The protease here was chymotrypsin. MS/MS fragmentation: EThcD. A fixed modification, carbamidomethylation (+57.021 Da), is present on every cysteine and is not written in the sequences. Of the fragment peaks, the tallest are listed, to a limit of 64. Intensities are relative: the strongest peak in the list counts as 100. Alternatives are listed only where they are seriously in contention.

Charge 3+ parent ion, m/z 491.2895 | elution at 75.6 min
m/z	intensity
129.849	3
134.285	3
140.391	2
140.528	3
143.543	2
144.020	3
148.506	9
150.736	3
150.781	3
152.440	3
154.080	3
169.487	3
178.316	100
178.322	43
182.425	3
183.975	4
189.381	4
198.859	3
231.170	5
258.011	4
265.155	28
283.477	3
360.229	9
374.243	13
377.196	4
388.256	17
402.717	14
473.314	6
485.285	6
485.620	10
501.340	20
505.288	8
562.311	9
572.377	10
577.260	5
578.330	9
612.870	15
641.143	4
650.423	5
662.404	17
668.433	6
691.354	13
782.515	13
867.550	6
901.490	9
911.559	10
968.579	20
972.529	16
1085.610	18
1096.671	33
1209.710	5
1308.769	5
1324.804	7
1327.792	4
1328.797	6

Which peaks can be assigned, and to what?
265.155 = y2, 374.243 = b7-H2O(2+), 377.196 = z3, 388.256 = c3, 402.717 = y7(2+), 485.285 = p-H2O(3+), 485.620 = p-H2O(3+) 13C, 501.340 = c4, 505.288 = z4, 562.311 = z5, 572.377 = c5, 578.330 = y5, 612.870 = c11(2+), 650.423 = b6-H2O, 662.404 = c12(2+), 668.433 = b6, 691.354 = z6, 782.515 = c7, 901.490 = z8, 911.559 = c8, 968.579 = c9, 972.529 = z9, 1085.610 = z10, 1096.671 = c10, 1324.804 = y12-H2O, 1327.792 = z12+H, 1328.797 = z12+H 13C

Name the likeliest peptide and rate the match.
ELKLAIPEGKQVF
ID confidence: confident
Lower-ranked matches: none in contention

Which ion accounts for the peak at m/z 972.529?
m/z 972.529 = z9; the last 9 residues (AIPEGKQVF), charge 1+.

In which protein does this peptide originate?
Apolipoprotein B-100 (APOB, P04114), residues 130 to 142.

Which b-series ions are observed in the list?
b6.